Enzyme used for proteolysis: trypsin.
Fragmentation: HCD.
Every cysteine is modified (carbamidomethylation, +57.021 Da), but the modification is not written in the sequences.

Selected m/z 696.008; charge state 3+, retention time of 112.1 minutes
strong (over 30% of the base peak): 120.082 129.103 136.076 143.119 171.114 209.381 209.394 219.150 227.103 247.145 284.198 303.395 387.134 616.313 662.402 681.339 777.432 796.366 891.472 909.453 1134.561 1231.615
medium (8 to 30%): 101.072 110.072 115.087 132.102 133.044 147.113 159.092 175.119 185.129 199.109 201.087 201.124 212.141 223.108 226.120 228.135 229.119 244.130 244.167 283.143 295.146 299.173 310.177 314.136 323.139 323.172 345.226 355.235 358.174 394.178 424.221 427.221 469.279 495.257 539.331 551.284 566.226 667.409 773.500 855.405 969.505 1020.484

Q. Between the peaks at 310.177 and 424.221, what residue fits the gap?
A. Spacing 114.044 -> asparagine (N), residue mass 114.043.

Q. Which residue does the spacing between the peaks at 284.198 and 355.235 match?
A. The separation is 71.037, consistent with alanine (A) at residue mass 71.037.

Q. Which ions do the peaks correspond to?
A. 147.11 = y1 +K | 310.18 = y2 +Y | 424.22 = y3 +N | 495.26 = y4 +A | 681.34 = y5 +W | 796.37 = y6 +D | 909.45 = y7 +I | 1134.56 = y9 +PQ | 1231.62 = y10 +P | 616.31 = y10++ | 171.11 = b2 +AV | 284.20 = b3 +L | 355.24 = b4 +A | 469.28 = b5 +N | 855.41 = b8 +PEC | 129.10 = y1-H2O | 1020.48 = y8-NH3 | 143.12 = a2 | 283.14 = ANP internal | 299.17 = LAN internal | 323.17 = PPQ internal | 387.13 = PEC internal | 551.28 = PPQID internal | 101.07 = imm(Q) | 133.04 = imm(C(cam)) | 136.08 = imm(Y) | 159.09 = imm(W)

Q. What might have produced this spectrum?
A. AVLANPECPPQIDWANYK
Confidence in the match: very strong, 99%

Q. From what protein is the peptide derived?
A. ATP synthase subunit d, mitochondrial (ATPsynD, Q24251), residues 41 to 58.

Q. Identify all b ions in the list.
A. b2, b3, b4, b5 and b8.

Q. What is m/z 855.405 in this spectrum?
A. Identity of m/z 855.405: b8 - the first 8 residues (AVLANPEC), charge 1+.

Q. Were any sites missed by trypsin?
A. It has none.